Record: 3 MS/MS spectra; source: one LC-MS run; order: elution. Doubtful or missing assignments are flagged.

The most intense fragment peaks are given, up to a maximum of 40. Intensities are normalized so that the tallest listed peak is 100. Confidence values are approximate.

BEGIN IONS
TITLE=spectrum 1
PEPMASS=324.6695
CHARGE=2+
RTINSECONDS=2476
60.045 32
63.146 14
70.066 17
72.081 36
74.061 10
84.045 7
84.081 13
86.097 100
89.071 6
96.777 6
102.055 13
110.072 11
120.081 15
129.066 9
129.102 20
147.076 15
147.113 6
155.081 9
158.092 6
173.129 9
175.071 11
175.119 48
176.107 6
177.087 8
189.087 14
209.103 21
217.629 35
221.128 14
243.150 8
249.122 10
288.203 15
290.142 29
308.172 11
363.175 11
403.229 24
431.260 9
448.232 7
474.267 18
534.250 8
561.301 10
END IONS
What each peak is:
* 147.113 = y1 +K
* 403.229 = y4 +AAN
* 474.267 = y5 +A
* 561.301 = y6 +S
* 175.071 = b2 +SS
* 129.102 = y1-H2O
* 60.045 = a1
* 147.076 = a2
* 84.081 = immonium K-NH3
Rank 1: SSAAANK
Est. probability: 75%
Observed mass: 647.324 Da

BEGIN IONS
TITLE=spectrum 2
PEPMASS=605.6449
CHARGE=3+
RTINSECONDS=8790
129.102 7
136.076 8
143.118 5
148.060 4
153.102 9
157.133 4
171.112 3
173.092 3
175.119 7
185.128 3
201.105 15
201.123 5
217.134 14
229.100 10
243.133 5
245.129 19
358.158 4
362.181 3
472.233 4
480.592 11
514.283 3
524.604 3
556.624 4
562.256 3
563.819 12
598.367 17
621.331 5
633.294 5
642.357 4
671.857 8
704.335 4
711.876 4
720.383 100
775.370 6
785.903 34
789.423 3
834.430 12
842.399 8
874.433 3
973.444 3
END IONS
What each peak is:
* 175.119 = y1 +R
* 598.367 = y6
* 514.283 = y10^2+
* 563.819 = y11^2+ +V
* 621.331 = y12^2+ +D
* 671.857 = y13^2+ +T
* 720.383 = y14^2+ +P
* 480.592 = y14^3+
* 785.903 = y15^2+ +M
* 834.430 = y16^2+ +P
* 556.624 = y16^3+
* 245.129 = b2 +FP
* 711.876 = y14-NH3^2+
* 358.158 = b3-H2O
* 217.134 = a2
* 143.118 = internal VA-CO
* 171.112 = internal VA
* 201.105 = internal PM-CO
* 201.123 = internal VT
* 229.100 = internal PM
Rank 1: FPMPTDVTGRDPVAVGR
Est. probability: 99%
Formula: C79H127N23O24S; Observed mass: 1813.913 Da

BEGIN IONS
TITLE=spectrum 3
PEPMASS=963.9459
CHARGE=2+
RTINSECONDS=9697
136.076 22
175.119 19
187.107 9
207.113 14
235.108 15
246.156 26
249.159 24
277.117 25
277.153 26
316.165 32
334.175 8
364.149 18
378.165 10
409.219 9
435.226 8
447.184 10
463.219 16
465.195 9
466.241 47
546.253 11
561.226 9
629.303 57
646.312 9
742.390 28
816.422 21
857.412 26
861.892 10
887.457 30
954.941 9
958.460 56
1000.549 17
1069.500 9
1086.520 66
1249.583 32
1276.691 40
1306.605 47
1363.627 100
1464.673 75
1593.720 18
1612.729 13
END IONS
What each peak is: none
Rank 1: no peptide assigned
Observed mass: 1925.877 Da

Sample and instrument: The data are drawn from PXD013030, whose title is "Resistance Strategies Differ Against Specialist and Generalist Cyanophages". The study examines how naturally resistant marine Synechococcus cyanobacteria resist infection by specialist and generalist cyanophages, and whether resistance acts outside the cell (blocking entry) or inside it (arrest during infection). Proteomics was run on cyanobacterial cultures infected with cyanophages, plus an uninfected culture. Experimental condition: organism: Synechococcus; treatment: cyanophage infection. Enzymatic digestion was performed using trypsin. How were the spectra acquired? On Q Exactive, using HCD.